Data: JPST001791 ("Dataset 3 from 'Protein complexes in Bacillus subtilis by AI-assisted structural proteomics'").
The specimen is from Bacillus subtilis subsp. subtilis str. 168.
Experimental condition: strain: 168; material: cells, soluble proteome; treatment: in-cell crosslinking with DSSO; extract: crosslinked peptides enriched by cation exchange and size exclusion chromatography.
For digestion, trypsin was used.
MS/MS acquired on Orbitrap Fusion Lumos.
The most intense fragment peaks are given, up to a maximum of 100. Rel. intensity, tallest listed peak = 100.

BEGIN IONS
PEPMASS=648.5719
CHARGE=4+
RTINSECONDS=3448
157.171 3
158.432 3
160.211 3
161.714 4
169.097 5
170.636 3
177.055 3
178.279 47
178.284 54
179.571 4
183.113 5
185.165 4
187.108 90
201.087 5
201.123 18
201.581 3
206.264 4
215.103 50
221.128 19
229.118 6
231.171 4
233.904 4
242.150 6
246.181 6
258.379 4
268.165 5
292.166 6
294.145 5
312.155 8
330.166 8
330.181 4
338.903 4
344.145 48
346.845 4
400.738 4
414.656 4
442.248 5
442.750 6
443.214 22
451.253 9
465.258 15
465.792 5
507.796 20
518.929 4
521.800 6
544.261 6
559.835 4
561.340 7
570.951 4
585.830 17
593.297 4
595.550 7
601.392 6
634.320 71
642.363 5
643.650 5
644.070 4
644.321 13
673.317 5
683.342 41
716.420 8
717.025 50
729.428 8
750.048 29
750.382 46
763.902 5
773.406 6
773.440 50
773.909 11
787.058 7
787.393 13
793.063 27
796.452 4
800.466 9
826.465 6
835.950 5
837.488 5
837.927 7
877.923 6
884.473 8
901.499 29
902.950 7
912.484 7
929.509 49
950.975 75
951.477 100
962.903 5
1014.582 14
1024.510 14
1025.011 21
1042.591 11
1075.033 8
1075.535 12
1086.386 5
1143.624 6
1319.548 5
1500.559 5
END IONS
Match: DVEVTFPEEYHAEDLAGKPAVFK (fairly high)
Formula: C119H175N27O38
Monoisotopic mass: 2590.2591 Da
Matched intensity: 60%
Source protein: Trigger factor (tig, P80698)
Position in protein: 214-236
Species: Bacillus subtilis
Precursor neutral mass: 2590.258 Da
Order not fixed by the main ion series: D1-V2, P7-E8, Y10-D14, L15-K18, P19-K23
Identified fragments: 561.340 -> y5, 465.792 -> y9(2+), 773.406 -> y14(2+), 837.927 -> y15(2+), 950.975 -> y17(2+), 634.320 -> y17(3+), 1024.510 -> y18(2+), 683.342 -> y18(3+), 1075.033 -> y19(2+), 717.025 -> y19(3+), 750.048 -> y20(3+), 793.063 -> y21(3+), 215.103 -> b2, 344.145 -> b3, 443.214 -> b4, 544.261 -> b5, 729.428 -> y7-NH3, 800.466 -> y8-NH3, 400.738 -> y8-NH3(2+), 673.317 -> b6-H2O, 187.108 -> a2, 644.070 -> p-H2O(4+), 644.321 -> p-NH3(4+), 169.097 -> int PA, 183.113 -> int VT-H2O, 201.087 -> int AE, 201.123 -> int VT, 229.118 -> int VE, 242.150 -> int LAG, 268.165 -> int PAV, 312.155 -> int EVT-H2O, 330.166 -> int EVT, 750.382 -> y20(3+) isotope, 773.909 -> y14(2+) isotope, 951.477 -> y17(2+) isotope, 1025.011 -> y18(2+) isotope, 1075.535 -> y19(2+) isotope